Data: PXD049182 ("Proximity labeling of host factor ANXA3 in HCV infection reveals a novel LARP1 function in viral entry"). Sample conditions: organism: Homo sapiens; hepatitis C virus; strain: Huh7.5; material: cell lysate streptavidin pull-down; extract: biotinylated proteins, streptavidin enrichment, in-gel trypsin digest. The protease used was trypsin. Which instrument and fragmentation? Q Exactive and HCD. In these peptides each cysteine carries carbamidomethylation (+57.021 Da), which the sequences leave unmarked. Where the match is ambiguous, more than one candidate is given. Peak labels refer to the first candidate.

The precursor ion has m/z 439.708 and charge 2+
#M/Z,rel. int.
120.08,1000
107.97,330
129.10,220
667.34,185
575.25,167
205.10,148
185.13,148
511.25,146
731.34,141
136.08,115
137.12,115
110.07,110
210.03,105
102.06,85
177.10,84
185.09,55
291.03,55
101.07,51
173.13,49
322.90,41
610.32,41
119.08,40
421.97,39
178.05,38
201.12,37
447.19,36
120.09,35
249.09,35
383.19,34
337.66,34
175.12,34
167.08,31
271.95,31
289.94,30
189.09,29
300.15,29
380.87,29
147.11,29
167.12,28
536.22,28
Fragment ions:
185.13 → y1
300.15 → y2
447.19 → y3
575.25 → y4
337.66 → y5++
731.34 → y6
205.10 → b2
167.12 → y1-H2O
383.19 → y3-CH4SO
511.25 → y4-CH4SO
610.32 → y5-CH4SO
667.34 → y6-CH4SO
177.10 → a2
101.07 → Imm-Q
120.08 → Imm-F
Possible sequences:
  FGVQM(+15.99)DR(+10.01) (0.99)
Matched intensity: 57%; Cleavages seen: 6 of 6